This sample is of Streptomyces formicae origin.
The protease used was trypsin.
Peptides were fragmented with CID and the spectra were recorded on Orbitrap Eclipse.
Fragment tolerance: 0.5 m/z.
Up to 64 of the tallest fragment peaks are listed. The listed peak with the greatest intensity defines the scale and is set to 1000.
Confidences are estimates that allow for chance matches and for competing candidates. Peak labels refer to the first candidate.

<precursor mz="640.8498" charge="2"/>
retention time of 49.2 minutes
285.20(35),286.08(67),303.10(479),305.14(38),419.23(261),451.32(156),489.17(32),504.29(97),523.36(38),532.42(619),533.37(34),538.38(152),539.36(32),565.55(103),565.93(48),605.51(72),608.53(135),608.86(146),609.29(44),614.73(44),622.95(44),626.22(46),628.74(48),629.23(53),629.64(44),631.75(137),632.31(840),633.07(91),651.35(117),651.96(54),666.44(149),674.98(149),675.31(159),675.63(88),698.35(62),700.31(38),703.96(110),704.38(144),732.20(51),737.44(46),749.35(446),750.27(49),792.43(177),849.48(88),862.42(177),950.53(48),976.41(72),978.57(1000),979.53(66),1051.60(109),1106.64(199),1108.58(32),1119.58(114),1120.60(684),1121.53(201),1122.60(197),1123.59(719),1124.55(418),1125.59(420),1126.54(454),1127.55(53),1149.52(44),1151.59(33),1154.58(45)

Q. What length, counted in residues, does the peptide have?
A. 8 amino acid residues.

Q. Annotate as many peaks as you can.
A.
- y2 +QR, 303.10
- y4 +GE, 489.17
- y6 +PY, 749.35
- y7 +L, 862.42
- b1 +(tmtpro)-N, 419.23
- b2 +L, 532.42
- b4 +PY, 792.43
- b5 +G, 849.48
- b6 +E, 978.57
- b7 +Q, 1106.64
- y2-H2O, 285.20
- y2-NH3, 286.08
- a2, 504.29
- a6, 950.53
- parent-H2O++, 632.31
- b2 iso1, 533.37
- y6 iso1, 750.27
- b6 iso1, 979.53

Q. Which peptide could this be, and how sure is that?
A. (tmtpro)-NLPYGEQR
Probability: 0.99
Competing matches: nothing close

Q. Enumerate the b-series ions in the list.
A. b1, b2, b4, b5, b6 and b7.